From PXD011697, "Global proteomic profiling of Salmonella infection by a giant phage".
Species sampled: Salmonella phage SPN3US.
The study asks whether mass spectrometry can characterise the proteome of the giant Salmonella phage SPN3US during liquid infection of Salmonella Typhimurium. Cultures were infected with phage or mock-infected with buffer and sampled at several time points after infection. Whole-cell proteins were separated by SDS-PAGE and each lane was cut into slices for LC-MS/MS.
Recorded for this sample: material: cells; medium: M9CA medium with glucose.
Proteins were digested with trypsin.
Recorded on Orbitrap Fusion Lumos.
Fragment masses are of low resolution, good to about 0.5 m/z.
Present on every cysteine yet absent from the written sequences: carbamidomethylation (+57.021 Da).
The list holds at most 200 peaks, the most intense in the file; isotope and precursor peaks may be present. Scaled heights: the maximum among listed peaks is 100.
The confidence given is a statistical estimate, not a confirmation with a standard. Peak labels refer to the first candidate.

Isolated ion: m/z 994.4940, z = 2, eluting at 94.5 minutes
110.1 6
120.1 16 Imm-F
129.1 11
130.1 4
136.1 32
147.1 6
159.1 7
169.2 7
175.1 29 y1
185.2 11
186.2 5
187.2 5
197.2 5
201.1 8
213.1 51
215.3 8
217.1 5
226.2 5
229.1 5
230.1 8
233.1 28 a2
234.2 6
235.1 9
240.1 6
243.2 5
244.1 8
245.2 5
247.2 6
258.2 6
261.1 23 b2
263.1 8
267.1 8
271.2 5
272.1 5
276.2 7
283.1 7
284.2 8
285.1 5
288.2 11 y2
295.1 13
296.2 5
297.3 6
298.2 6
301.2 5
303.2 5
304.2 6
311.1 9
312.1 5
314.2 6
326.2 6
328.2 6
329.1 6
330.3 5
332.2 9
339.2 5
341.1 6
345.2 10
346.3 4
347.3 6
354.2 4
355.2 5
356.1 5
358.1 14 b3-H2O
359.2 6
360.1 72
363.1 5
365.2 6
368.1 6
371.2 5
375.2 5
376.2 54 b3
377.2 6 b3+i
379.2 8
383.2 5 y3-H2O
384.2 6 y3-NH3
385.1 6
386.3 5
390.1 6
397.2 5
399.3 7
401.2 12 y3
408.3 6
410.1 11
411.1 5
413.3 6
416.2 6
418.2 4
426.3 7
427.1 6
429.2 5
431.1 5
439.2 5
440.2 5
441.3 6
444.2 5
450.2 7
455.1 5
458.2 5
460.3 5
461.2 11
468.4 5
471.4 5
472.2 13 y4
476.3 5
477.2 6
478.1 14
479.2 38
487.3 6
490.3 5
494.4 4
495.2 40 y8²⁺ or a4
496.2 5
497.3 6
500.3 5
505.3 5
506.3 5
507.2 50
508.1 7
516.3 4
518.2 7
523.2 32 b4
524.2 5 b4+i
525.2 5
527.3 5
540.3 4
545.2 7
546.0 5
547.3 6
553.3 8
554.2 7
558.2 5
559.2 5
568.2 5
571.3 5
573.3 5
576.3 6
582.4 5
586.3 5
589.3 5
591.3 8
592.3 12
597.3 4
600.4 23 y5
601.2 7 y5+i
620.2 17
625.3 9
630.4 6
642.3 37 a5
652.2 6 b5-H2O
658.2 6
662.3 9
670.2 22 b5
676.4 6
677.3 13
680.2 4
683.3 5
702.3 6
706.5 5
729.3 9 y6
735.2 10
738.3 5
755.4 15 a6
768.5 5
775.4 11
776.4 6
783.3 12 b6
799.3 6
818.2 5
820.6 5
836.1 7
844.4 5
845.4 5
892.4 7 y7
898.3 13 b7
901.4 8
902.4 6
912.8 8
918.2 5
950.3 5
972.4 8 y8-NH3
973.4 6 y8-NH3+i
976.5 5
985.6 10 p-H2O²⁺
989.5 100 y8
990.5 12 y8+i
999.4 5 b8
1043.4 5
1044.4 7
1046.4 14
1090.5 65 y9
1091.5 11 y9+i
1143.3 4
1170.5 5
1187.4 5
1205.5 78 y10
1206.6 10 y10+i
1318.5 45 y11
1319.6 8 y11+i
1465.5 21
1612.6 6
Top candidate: YPDFFIDTPYEQALLR - secure
Mods: none
Formula: C95H134N20O27
Calculated mass: 1986.9727 Da
Intensity explained: 39%
Neutral mass: 1986.973 Da
Stretches of unproven order: Y1-P2